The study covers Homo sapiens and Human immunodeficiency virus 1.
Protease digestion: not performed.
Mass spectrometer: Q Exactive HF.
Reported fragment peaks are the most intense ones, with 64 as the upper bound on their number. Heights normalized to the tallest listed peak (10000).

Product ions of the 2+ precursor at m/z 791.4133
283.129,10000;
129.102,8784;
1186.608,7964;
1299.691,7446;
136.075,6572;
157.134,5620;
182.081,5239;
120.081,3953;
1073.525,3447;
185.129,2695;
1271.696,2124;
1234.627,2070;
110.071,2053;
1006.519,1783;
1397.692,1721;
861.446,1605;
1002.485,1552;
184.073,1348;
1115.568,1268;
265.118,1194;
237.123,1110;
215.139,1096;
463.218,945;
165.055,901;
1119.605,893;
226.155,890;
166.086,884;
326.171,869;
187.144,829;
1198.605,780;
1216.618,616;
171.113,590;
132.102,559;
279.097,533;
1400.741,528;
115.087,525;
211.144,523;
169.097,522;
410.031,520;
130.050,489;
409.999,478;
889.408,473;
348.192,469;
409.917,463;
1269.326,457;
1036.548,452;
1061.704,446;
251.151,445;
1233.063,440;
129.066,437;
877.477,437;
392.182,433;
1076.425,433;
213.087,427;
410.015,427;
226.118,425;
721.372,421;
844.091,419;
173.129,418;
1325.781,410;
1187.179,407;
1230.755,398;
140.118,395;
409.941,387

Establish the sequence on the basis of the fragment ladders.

The precursor's neutral mass is 1580.812 Da, given m/z 791.4133 and charge 2+.

y-ion ladder, read starting at the C-terminus, from H2O plus a proton (19.018):
y1 182.081: +163.063 = Y
y2 283.129: +101.048 = T
y 721.372: +438.243 = an unread stretch
y 877.477: +156.105 = R
y 1006.519: +129.042 = E
y 1119.605: +113.086 = L/I
y 1234.627: +115.022 = D
y 1397.692: +163.065 = Y
Remainder from the last y ion to MH+: 184.13 = a gap consistent with A + L/I

b ions: N-terminus first, starting mass one proton (1.007):
b2 185.129: +184.122 = a gap consistent with A + L/I
b3 348.192: +163.063 = Y
b4 463.218: +115.026 = D
b 861.446: +398.228 = an unread stretch
b 1073.525: +212.079 = a gap consistent with D + P
b 1186.608: +113.083 = L/I
b 1299.691: +113.083 = L/I
b 1400.741: +101.050 = T
Last b ion to MH+ minus water: 163.07 = Y

Combined: [184.122]YDLER[212.079]LLTY. These steps give only the mass of each gap. Read L as L or I.

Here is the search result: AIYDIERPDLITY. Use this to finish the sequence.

The gap of 184.122 is AI, calculated 184.121.
The gap of 212.079 is PD, calculated 212.080.
Total: 1580.809 Da calculated, 1580.812 Da from the precursor.

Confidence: very high
Annotation:
136.075,imm Y
157.134,a2
182.081,y1
185.129,b2
187.144,internal IT-CO
213.087,internal PD
215.139,internal IT
265.118,y2-H2O
279.097,internal YD
283.129,y2
326.171,internal PDL
348.192,b3
392.182,internal IYD
463.218,b4
721.372,y6
861.446,b7
877.477,y7
1006.519,y8
1073.525,b9
1119.605,y9
1186.608,b10
1216.618,y10-H2O
1234.627,y10
1271.696,a11
1299.691,b11
1397.692,y11
1400.741,b12